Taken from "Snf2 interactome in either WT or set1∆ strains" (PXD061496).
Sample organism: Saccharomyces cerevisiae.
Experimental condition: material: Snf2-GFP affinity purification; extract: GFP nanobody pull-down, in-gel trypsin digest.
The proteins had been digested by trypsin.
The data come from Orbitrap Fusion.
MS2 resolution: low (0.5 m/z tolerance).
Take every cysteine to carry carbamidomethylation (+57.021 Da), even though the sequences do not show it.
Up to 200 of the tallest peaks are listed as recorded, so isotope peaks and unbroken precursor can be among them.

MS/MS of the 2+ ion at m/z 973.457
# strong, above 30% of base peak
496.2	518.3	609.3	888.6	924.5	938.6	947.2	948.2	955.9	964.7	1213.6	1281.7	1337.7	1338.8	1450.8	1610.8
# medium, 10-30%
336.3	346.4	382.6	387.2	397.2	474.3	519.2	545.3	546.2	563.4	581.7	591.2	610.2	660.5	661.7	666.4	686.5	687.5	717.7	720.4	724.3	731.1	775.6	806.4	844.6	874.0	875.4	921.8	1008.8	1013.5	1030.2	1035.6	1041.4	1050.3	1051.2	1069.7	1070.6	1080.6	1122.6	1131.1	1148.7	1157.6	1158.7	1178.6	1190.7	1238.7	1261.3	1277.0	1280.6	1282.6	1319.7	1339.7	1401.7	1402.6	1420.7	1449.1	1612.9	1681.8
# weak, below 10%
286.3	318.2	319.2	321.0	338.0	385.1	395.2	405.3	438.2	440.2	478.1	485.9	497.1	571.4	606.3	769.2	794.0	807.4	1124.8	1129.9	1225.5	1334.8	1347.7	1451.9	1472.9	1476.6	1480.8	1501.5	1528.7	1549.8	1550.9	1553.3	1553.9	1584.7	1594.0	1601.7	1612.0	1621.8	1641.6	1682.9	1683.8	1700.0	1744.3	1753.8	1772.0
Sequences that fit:
1. (fo)-VHACIGGTSFVEDAEGLR (90%)
Mods: formylation on the N-terminus | Elemental formula: C82H128N24O29S | Calculated mass: 1944.9000 Da | Cleavages seen: 13 of 17 | Source protein: ATP-dependent RNA helicase eIF4A (TIF1, P10081) | Taxon: Saccharomyces cerevisiae | Observed mass: 1944.899 Da | Order taken from the database: V1-H2, G7-T8, E12-D13, G16-L17
Marked peaks: b3-H2O = 318.2; b3 = 336.3; y4 = 474.3; b4-H2O = 478.1; b4 = 496.2; b4 13C = 497.1; y9²⁺ = 518.3; y5 = 545.3; b5-H2O = 591.2; b5 = 609.3; b5 13C = 610.2; y13-H2O²⁺ or y6 = 660.5; b6 = 666.4; y8 = 888.6; precursor-H2O²⁺ = 964.7; y9 = 1035.6; y10 = 1122.6; b11 = 1157.6; y12 = 1280.6; y13 = 1337.7; y13 13C = 1338.8; b13 = 1401.7; y14 = 1450.8; y14 13C = 1451.9; b15-NH3 = 1584.7; b15 = 1601.7; y15 = 1610.8; y15 13C = 1612.0; y16 = 1681.8; y16 13C = 1682.9; b17-H2O = 1753.8; b17 = 1772.0